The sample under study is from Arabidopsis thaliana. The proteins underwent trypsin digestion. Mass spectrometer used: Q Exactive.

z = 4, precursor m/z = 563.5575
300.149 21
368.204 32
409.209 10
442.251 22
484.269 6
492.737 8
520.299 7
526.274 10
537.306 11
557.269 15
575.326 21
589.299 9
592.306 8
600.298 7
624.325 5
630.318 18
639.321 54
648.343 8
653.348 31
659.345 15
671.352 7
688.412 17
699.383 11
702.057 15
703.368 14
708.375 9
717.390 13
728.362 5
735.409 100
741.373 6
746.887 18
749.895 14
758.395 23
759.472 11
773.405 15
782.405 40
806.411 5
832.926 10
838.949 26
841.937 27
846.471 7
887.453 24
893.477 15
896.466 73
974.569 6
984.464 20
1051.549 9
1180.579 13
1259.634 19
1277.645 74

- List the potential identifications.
  FKALDLASKPEGTGTPTKDFK
Conf.: near certain, 99%

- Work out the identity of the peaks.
  y6^2 368.204
y3 409.209
y10^2 526.274
y4 537.306
b5 575.326
int. PTKDF 589.299
y12-H2O^2 630.318
y12^2 639.321
b19^3 653.348
y19^3 659.345
b13-NH3^2 671.352
b6 688.412
b14-H2O^2 699.383
y20^3 702.057
y13^2 703.368
b14^2 708.375
y6-H2O 717.390
y6 735.409
y14^2 746.887
b15-H2O^2 749.895
y15-H2O^2 773.405
y15^2 782.405
y16^2 838.949
b8 846.471
y17-H2O^2 887.453
y8 893.477
y17^2 896.466
b9 974.569
y10 1051.549
y11 1180.579
y12-H2O 1259.634
y12 1277.645

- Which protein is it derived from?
  Uncharacterized protein At2g37660, chloroplastic (At2g37660, O80934), residues 295 to 315 (other genes whose proteins hold it: 3).

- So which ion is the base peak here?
  m/z: 735.409 | Ion: y6 | Description: the last 6 residues (PTKDFK), charge 1+